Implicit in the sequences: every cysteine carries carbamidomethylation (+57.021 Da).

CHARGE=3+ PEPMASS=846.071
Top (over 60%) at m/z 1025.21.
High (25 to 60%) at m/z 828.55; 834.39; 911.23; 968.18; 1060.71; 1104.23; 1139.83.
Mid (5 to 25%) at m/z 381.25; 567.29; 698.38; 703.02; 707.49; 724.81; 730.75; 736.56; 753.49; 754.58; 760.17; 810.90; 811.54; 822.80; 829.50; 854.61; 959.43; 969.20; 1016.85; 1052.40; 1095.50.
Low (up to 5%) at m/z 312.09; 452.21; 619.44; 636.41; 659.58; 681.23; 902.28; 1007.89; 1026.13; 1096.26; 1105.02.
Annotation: 619.44: y5 | 659.58: y11^2 | 703.02: y12^2 +S | 753.49: y13^2 +T | 810.90: y14^2 +D | 854.61: y15^2 +S | 911.23: y16^2 +L | 968.18: y17^2 +N | 1025.21: y18^2 +N | 707.49: y19^3 +A | 1104.23: y20^2 +S | 736.56: y20^3 | 1139.83: y21^2 +A | 760.17: y21^3 | 312.09: b3-H2O | 698.38: b7-H2O | 1060.71: y9 or y19^2
Putative peptide: EEASANNLSDTSQEAQEIQEAK[+8.0142]K[+8.0142]
Confidence in the match: near certain
Modifications: a heavy SILAC label on K22 and a heavy SILAC label on K23 | Calculated mass: 2535.1907 Da | Share of listed intensity explained: 66% | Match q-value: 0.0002 | From protein: Uncharacterized protein (NWMN_1631, A0A0H3KH29) | Residues: 162-184 | Taxon: Staphylococcus aureus | Neutral mass: 2535.191 Da | Residues the ladder does not order: Q13-I18, Q19-K23

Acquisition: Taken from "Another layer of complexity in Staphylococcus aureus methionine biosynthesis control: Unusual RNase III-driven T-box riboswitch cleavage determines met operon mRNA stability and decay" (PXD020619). The sample derives from Staphylococcus aureus subsp. aureus str. Newman. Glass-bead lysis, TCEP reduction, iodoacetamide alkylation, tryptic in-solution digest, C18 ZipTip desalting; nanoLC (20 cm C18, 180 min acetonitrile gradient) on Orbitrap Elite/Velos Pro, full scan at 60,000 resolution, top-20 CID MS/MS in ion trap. Conditions of this sample: strain: Newman; material: cells; medium: chemically defined medium without methionine; treatment: methionine addition after methionine deprivation; dose: 10 mM methionine. The sample was digested using trypsin. Expect fragment mass errors of up to 0.5 m/z.